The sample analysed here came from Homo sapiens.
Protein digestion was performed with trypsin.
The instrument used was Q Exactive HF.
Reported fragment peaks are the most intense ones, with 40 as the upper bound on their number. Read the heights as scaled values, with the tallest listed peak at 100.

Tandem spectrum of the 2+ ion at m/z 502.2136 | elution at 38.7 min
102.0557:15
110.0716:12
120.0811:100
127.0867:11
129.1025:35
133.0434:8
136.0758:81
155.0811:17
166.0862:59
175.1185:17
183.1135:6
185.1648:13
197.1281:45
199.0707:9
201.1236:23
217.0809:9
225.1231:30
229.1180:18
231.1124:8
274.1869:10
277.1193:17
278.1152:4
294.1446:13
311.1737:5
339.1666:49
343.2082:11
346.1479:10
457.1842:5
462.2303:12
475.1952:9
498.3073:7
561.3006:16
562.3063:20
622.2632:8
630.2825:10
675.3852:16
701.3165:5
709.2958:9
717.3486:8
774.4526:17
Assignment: C(cam)GKEFSEF
How sure: 99%
PTMs: carbamidomethylation on C1 | Calculated monoisotopic mass: 1002.4117 Da | Matched intensity: 31% | Bonds covered: 4 of 7 | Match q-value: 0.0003 | Taxon: Homo sapiens | Order taken from the database: C1-E4
Annotation: immonium E (102.0557); immonium F (120.0811); a1 (133.0434); y1 (166.0862); y2-H2O (277.1193); b4-H2O (457.1842); internal-GKEF (462.2303); b4 (475.1952); b5 (622.2632); b6 (709.2958)